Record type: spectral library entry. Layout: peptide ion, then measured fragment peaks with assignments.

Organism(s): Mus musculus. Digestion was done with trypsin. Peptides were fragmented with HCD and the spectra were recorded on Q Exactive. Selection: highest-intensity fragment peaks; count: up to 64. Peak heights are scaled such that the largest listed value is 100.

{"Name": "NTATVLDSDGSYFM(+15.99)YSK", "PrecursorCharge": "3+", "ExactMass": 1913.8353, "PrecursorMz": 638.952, "mz_array": [133.086,136.075,143.081,147.112,157.061,171.076,173.092,173.128,175.071,185.055,185.164,188.102,198.087,199.071,201.123,203.066,203.717,203.729,214.086,216.098,223.107,229.118,234.144,254.149,256.129,260.087,269.124,283.144,287.135,295.111,300.082,352.161,353.145,355.197,370.172,388.182,394.175,397.208,427.690,441.245,451.229,452.211,458.174,469.240,480.245,487.251,544.243,582.324,583.305,627.314,691.311,790.376,854.375,877.408,934.429,941.406,948.493,998.428,1113.456,1136.489,1200.489,1233.509,1297.508,1315.507], "intensity_array": [25,100,18,16,10,19,11,28,11,14,9,39,15,14,26,21,20,28,14,79,20,26,36,26,10,9,15,11,18,15,12,12,9,8,67,20,8,54,9,8,23,9,11,59,28,11,45,12,8,47,96,32,52,15,25,18,10,28,10,10,9,8,9,8], "assignment": ["","Imm-Y","","y1","","","int(TA)","int(TV-CO)","int(DS-CO)","int(DS-H2O)","","a2","b2-H2O","b2-NH3","int(TV)","int(DS)","","","","b2","","int(LD)","y2","","","int(SDG)","b3-H2O","","b3","int(FM(+15.99))","","","","","b4-H2O","b4","","y3","y6++","","","","int(YFM(+15.99))","b5-H2O","y4-CH4SO","b5","y4","b6-H2O","b6-NH3","y5-CH4SO","y5","y6-CH4SO","y6","y7-CH4SO","y8-CH4SO","y7","","y8","y9","y10-CH4SO","y10","","y11-H2O","y11"]}
How sure: confident, 99%

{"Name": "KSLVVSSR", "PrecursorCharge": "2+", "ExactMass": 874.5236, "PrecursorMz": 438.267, "mz_array": [61.876,70.065,72.081,74.060,83.048,84.044,84.081,85.039,85.065,86.097,101.107,102.055,103.787,104.107,110.071,112.087,129.102,130.086,130.733,136.075,147.112,158.092,171.112,175.118,183.148,187.107,198.123,201.122,204.663,204.675,216.133,262.150,265.226,300.190,302.881,332.154,349.182,375.553,418.228,418.274,418.310,418.343,418.372,429.262,429.755,448.249,547.318,557.307,562.257,631.359,644.995,660.401,729.420,747.432,757.418], "intensity_array": [2,9,14,2,2,4,100,2,3,22,7,4,2,14,3,3,48,2,2,4,2,2,3,12,2,2,4,3,20,27,3,5,2,4,7,5,7,3,3,3,2,3,3,5,3,16,23,2,3,2,2,21,3,35,4], "assignment": ["","","Imm-V","","","","Imm-K-NH3","","","Imm-L/I","a1","","","","","Imm-R-NH3","","","","","","y1-NH3","","y1","","","b2-H2O","","","","b2","y2","","int(SLV)","","y3-NH3","y3","","","","","","","precursor-H2O++","precursor-NH3++","y4","y5","","","","","y6","y7-H2O","y7",""]}
How sure: confident, 99%

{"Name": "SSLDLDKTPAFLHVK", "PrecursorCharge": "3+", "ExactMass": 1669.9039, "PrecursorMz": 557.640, "mz_array": [115.021,119.049,120.080,129.065,129.102,130.086,133.042,136.075,141.102,142.032,147.076,147.112,160.042,171.148,173.128,175.071,175.118,179.081,183.149,199.143,201.123,204.133,205.305,205.317,211.143,215.138,226.117,229.117,237.133,239.113,244.128,246.180,251.051,251.149,270.144,284.159,290.083,307.142,320.170,338.181,383.239,406.243,420.226,421.218,439.227,480.221,531.258,534.302,552.311,566.307,566.363,573.286,585.290,643.391,665.373,686.368,692.382,714.430,811.480,860.435,888.400,912.524,958.436,1169.573], "intensity_array": [32,23,80,18,100,32,21,20,14,23,35,48,37,67,39,31,22,16,26,16,45,12,12,78,14,13,21,30,16,12,24,17,11,12,21,11,13,38,14,28,32,15,16,15,14,11,36,16,14,19,12,14,32,22,18,15,15,20,80,16,15,28,17,35], "assignment": ["","","Imm-F","","y1-H2O","y1-NH3","","","","","a2","y1","","","","b2","","","","","","","","","","","","","","","","y2","","","b3-H2O","","","","","","y3","y7++","","","","","","","","int(PAFLH)","","","","y5","int(PAFLHV)","","y12++","y6","y7","b8","","y8","",""]}
How sure: confident, 99%

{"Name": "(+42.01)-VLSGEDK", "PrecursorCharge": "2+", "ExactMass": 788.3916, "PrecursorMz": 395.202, "mz_array": [55.055,70.065,72.081,74.060,84.044,84.081,86.096,101.071,102.055,104.107,110.071,114.091,120.080,126.054,128.106,129.102,130.086,136.075,143.117,144.065,147.112,172.132,173.128,175.118,181.169,183.112,185.164,197.128,199.180,201.122,205.823,205.835,207.112,209.164,213.158,215.138,223.107,225.122,227.174,228.133,240.133,245.075,248.159,251.102,255.169,262.138,274.102,294.180,302.872,373.171,386.204,389.129,391.180,404.228,405.209,418.219,422.240,448.203,517.309,518.311,521.306,535.234,577.317,648.318], "intensity_array": [5,20,85,5,11,27,97,6,8,27,4,100,8,5,15,31,17,7,3,7,26,6,3,12,7,8,17,5,5,4,16,20,5,3,4,4,5,6,27,3,7,4,7,4,5,25,6,11,5,6,5,6,4,4,4,3,3,9,5,14,4,38,5,11], "assignment": ["","","Imm-V","","Imm-E-H2O","Imm-K-NH3","Imm-L/I","","Imm-E","","","a1","","","","y1-H2O","y1-NH3","","","","y1","","int(LS-CO)","","","int(LS-H2O)","","","","int(LS)","","","","","","","","","a2","","","int(ED)","","","b2","y2","int(SGE)","","","y3-H2O","","int(SGED)","y3","","","","","y4","","","","y5","","y6"]}
How sure: confident, 99%